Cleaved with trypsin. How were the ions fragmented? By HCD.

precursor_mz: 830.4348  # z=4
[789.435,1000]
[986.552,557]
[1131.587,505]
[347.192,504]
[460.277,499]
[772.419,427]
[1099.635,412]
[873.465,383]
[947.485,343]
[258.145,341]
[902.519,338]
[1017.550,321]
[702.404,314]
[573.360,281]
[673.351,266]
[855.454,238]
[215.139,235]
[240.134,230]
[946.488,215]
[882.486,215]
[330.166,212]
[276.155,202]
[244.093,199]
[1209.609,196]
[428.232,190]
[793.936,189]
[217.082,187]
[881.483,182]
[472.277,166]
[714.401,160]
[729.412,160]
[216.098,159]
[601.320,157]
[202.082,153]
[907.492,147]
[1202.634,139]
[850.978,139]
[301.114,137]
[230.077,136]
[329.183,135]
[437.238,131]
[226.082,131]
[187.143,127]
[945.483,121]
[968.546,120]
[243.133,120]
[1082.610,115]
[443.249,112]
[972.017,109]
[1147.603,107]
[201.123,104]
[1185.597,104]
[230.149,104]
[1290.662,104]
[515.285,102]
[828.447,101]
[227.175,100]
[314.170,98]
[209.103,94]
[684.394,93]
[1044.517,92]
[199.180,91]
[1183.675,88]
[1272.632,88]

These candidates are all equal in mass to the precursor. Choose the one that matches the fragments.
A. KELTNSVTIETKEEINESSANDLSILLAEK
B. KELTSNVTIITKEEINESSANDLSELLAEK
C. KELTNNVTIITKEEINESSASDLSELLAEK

The peptide is KELTSNVTIITKEEINESSANDLSELLAEK (B).

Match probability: 99%
What each peak is: 276.16 is y2; 347.19 is y3; 460.28 is y4; 573.36 is y5; 702.40 is y6; 789.44 is y7; 902.52 is y8; 1017.55 is y9; 1131.59 is y10; 1202.63 is y11; 258.15 is b2; 472.28 is b4; 673.35 is b6; 772.42 is b7; 873.47 is b8; 437.24 is b8 2+; 986.55 is b9; 1099.64 is b10; 729.41 is b13 2+; 793.94 is b14 2+; 907.49 is b16 2+; 972.02 is b17 2+; 329.18 is y3-H2O; 330.17 is y3-NH3; 443.25 is y4-NH3; 684.39 is y6-H2O; 1185.60 is y11-NH3; 1272.63 is y12-NH3; 240.13 is b2-H2O; 855.45 is b8-H2O; 428.23 is b8-H2O 2+; 968.55 is b9-H2O; 1082.61 is b10-NH3; 230.15 is a2; 187.14 is internal LT-CO; 199.18 is internal II-CO; 201.12 is internal VT; 202.08 is internal SN; 215.14 is internal LT; 216.10 is internal NE-CO; 217.08 is internal ES; 226.08 is internal NE-H2O; 227.18 is internal II; 230.08 is internal ND; 243.13 is internal EL; 244.09 is internal NE; 301.11 is internal AND; 314.17 is internal LAE